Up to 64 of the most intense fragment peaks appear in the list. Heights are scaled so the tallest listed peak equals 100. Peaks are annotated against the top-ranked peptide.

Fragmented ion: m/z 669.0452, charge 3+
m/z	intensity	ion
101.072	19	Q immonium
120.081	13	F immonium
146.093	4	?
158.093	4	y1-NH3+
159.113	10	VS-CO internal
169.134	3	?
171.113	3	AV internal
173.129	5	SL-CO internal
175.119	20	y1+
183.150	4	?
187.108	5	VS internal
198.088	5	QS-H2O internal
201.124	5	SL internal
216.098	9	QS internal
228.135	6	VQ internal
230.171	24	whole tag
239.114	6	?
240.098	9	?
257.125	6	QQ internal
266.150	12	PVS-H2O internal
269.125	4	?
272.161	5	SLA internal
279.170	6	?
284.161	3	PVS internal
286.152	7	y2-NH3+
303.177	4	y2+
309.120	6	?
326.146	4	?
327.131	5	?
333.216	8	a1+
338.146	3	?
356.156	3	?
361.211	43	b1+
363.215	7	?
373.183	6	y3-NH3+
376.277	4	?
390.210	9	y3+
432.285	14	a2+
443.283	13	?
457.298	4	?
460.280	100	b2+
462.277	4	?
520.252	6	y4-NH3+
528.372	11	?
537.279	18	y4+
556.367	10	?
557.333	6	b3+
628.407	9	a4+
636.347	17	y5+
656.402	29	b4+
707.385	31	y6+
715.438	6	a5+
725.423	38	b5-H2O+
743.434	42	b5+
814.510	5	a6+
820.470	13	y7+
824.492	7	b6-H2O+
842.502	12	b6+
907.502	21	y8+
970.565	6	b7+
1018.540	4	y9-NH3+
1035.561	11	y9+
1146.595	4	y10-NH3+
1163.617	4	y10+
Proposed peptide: (+229.16)-MVPVSVQQSLAVFSQR (prob. 99%)
Modified residues: a TMT 6/10/11-plex tag on the N-terminus
Chemical formula: C86[13C]4H150N23[15N]O25S
Mass error: +5.4 ppm
Matched intensity: 85%
Cleavages seen: 15 of 15
Observed mass: 2004.114 Da
Order not fixed by the main ion series: none

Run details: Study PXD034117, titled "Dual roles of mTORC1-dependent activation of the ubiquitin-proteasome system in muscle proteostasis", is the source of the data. Sample: Mus musculus. Experimental condition: material: skeletal muscle. enzyme=trypsin. Instrument | Q Exactive HF.